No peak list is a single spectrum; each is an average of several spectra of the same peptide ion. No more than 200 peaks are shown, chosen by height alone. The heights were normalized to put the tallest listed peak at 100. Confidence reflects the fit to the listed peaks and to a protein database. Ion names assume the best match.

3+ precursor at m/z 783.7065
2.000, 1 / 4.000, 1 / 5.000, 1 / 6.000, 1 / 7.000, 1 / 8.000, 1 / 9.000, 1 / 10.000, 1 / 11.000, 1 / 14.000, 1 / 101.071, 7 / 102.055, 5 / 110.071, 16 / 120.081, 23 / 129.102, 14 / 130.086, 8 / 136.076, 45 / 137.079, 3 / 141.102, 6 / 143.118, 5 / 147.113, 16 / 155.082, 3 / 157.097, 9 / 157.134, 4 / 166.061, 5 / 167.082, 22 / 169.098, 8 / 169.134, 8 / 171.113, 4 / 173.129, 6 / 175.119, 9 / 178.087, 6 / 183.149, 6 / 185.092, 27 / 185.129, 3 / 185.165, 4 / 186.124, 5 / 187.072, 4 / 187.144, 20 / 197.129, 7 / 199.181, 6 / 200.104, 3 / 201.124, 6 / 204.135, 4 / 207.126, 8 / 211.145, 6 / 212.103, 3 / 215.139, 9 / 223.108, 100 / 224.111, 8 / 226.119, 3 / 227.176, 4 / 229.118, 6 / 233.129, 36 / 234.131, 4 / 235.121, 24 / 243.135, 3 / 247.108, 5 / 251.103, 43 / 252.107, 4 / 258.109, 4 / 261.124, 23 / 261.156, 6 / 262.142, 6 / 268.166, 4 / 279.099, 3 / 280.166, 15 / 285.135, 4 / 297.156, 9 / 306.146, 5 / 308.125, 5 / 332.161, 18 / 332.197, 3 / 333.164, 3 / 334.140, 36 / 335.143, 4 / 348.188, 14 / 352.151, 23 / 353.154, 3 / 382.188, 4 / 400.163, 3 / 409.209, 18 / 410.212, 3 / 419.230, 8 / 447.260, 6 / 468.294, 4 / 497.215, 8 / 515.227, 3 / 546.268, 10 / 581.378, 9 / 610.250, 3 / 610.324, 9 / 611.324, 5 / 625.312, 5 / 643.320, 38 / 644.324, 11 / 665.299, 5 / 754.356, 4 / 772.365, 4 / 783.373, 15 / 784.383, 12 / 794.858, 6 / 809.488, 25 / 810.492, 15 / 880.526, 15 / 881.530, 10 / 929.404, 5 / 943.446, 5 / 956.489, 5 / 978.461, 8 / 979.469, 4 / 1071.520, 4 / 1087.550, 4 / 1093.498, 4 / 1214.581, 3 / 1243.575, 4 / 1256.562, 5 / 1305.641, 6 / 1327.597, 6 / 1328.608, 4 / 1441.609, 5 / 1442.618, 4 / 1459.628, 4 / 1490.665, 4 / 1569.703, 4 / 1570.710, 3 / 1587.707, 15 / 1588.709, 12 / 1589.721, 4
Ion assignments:
y1	147.113
y2	262.142
y3	409.209
y4	546.268
y5	643.320
y8	978.461
y9	1093.498
y10	1256.562
y11	1327.597
y12	1490.665
y13	1587.707
b2	251.103
b3	352.151
y1-18	129.102
y1-17	130.086
y5-18	625.312
y13-18	1569.703
b3-18	334.140
a2	223.108
PS-28 internal	157.097
AL-28 internal	157.134
PS-18 internal	167.082
SL-28 internal	173.129
LP-28 internal	183.149
PS internal	185.092
AL internal	185.129
DA internal	187.072
TL-28 internal	187.144
TL-18 internal	197.129
SL internal	201.124
PH-28 internal	207.126
LP internal	211.145
TL internal	215.139
PY-28 internal	233.129
PH internal	235.121
PY internal	261.124
YD internal	279.099
HF internal	285.135
PYA internal	332.161
PHF internal	382.188
HFD internal	400.163
PHFD internal	497.215
PYAYD internal	610.250
imm(H)	110.071
imm(F)	120.081
imm(Y)	136.076
imm(Y) iso1	137.079
a2 iso1	224.111
PY-28 internal iso1	234.131
b2 iso1	252.107
PYA internal iso1	333.164
b3-18 iso1	335.143
b3 iso1	353.154
y3 iso1	410.212
y5 iso1	644.324
y8 iso1	979.469
y11 iso1	1328.608
y13-18 iso1	1570.710
y13 iso1	1588.709
y13 iso2	1589.721
Top hit: SYTLPSLPYAYDALEPHFDK with a sodium ion in place of a proton (+21.982 Da); the site is not settled, very high
From protein: Superoxide dismutase [Mn] (sodA, P00448) | Protein's organism: Escherichia coli

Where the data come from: Derived from Escherichia coli. Fragmentation was carried out by HCD.